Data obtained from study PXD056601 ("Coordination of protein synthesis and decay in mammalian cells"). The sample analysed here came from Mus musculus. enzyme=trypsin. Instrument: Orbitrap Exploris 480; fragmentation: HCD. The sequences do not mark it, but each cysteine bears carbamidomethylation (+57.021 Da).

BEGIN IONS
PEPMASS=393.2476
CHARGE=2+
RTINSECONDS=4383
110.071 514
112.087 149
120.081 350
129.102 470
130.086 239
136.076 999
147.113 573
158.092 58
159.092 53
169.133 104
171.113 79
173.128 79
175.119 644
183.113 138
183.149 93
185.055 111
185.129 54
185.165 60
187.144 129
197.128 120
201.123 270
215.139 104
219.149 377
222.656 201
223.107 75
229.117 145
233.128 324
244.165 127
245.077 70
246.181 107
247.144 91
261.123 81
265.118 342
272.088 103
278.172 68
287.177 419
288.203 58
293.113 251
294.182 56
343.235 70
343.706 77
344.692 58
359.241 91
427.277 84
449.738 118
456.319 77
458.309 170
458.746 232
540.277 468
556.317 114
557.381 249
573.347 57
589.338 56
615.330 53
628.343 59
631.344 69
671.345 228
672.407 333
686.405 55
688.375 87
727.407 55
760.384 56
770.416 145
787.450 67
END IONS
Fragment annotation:
y1: 175.12
y3: 359.24
y4: 458.31
y5: 557.38
y6: 672.41
b2: 229.12
y1-NH3: 158.09
a2: 201.12
R-NH3 immonium: 112.09
Suggested sequence: IDVVLAR
Confidence: 80%
Alternative assignments: IDGVLIR - 5%
Another sequence also explains some of the peaks.